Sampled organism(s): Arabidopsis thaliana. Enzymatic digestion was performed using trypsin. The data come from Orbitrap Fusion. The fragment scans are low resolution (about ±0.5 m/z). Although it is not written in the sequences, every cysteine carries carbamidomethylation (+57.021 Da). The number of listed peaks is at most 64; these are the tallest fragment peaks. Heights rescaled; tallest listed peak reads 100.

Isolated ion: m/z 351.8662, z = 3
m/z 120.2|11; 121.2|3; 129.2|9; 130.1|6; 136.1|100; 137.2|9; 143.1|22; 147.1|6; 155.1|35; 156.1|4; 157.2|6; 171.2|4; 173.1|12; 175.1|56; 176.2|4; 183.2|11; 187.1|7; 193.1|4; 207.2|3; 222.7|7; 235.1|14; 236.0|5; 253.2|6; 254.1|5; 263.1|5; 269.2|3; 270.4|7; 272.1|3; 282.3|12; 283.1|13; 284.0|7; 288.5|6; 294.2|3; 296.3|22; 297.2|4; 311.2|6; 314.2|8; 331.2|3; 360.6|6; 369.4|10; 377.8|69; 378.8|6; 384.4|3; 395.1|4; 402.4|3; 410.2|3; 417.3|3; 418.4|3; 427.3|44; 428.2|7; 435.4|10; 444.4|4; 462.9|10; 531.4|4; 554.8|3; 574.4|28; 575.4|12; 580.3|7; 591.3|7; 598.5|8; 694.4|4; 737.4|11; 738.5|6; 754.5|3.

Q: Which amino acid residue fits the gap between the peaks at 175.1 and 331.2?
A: Peak-to-peak difference 156.1; matches arginine (R), residue mass 156.1.

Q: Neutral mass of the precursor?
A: 1052.577 Da, the result of (m/z minus 1.00728) times 3.

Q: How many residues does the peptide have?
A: 8 amino acid residues.

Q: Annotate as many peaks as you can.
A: y1+ at 175.1, y2+ at 331.2, y3+ at 444.4, y4+ at 591.3, y4++ at 296.3, y5+ at 754.5, y5++ at 377.8, y6++ at 427.3, y7++ at 462.9, y4-NH3+ at 574.4, y5-NH3+ at 737.4, b2-H2O+ at 183.2, a2+ at 173.1, a3+ at 272.1, immonium F at 120.2, immonium Y at 136.1, y4-NH3+ M+1 at 575.4, y5-NH3+ M+1 at 738.5

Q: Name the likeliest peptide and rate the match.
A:
#1 EAVYFLRR: 99%

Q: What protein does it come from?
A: Dihydrolipoyllysine-residue succinyltransferase component of 2-oxoglutarate dehydrogenase complex 1, mitochondrial (At5g55070, Q9FLQ4), residues 442 to 449; the same sequence is also encoded elsewhere (other genes: 7).

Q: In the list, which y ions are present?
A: y1, y2, y3, y4, y5, y6 and y7.